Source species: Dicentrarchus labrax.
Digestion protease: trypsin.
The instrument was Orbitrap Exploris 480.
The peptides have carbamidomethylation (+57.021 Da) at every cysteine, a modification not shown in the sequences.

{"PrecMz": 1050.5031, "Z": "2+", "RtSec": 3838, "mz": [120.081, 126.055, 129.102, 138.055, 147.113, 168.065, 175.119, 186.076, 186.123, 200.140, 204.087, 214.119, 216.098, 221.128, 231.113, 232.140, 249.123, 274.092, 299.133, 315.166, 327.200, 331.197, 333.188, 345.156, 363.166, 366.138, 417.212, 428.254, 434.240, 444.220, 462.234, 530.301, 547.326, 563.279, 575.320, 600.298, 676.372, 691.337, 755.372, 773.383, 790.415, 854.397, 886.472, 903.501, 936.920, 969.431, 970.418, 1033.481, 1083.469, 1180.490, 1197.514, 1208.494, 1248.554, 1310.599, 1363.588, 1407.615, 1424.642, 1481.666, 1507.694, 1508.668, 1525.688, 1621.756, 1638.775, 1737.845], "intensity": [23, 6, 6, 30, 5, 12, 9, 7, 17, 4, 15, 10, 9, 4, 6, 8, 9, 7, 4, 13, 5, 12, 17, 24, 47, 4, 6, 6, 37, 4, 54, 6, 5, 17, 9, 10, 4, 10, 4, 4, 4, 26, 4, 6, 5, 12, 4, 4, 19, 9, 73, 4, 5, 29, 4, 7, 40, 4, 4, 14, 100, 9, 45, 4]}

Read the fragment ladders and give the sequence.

Precursor neutral mass is 2098.992 Da (m/z 1050.5031, charge state 2+).

y-ion ladder, read starting at the C-terminus, from H2O plus a proton (19.018):
y1 175.119: +156.101 = R
y2 232.140: +57.021 = G
y3 333.188: +101.048 = T
y5 563.279: +230.091 = maybe E + T, or M + V; order not shown
y6 691.337: +128.058 = Q
y7 854.397: +163.060 = Y
y8 969.431: +115.034 = D
y9 1083.469: +114.038 = N
y10 1197.514: +114.045 = N
y11 1310.599: +113.085 = L/I
y12 1424.642: +114.043 = N
y13 1525.688: +101.046 = T
y15 1737.845: +212.157 = maybe L/I + V; order not shown
End of the y ladder to MH+: 362.15 = an unresolved gap

From a start of one proton (1.007), the b ions read from the N-terminal end:
b2 249.123: +248.116 = maybe F + T; order not shown
b3 363.166: +114.043 = N
b4 462.234: +99.068 = V
b5 575.320: +113.086 = L/I
b6 676.372: +101.052 = T
b7 790.415: +114.043 = N
b8 903.501: +113.086 = L/I
b(n) 1638.775: +735.274 = an unresolved gap

Between the cleavages of b 1638.775 and y 563.279, by the precursor mass: 101.05 = T
Between the cleavages of b 1638.775 and y 333.188, by the precursor mass: 129.04 = E

Combined: <gap 248.116>NVLTNLNNDYQTETGR. These steps give only the mass of each gap. Any L could be I.

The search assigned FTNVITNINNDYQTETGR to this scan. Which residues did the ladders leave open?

The gap of 248.116 is FT, calculated 248.116.
Its calculated mass is 2098.992 Da, and the precursor gives 2098.992.

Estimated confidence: confident, 99%
Explained peaks: 120.081 (Imm-F) | 175.119 (y_1) | 186.123 (internal NV-CO) | 214.119 (internal NV) | 216.098 (internal TN) | 221.128 (a_2) | 231.113 (b_2-H2O) | 232.140 (y_2) | 249.123 (b_2) | 315.166 (internal TNV) | 327.200 (internal NVI) | 333.188 (y_3) | 345.156 (b_3-H2O) | 363.166 (b_3) | 428.254 (internal TNVI) | 434.240 (a_4) | 444.220 (b_4-H2O) | 462.234 (b_4) | 547.326 (a_5) | 563.279 (y_5) | 575.320 (b_5) | 676.372 (b_6) | 691.337 (y_6) | 773.383 (b_7-NH3) | 790.415 (b_7) | 854.397 (y_7) | 886.472 (b_8-NH3) | 903.501 (b_8) | 969.431 (y_8) | 1083.469 (y_9) | 1180.490 (y_10-NH3) | 1197.514 (y_10) | 1310.599 (y_11) | 1407.615 (y_12-NH3) | 1424.642 (y_12) | 1508.668 (y_13-NH3) | 1525.688 (y_13) | 1621.756 (b_14-NH3) | 1638.775 (b_14) | 1737.845 (y_15)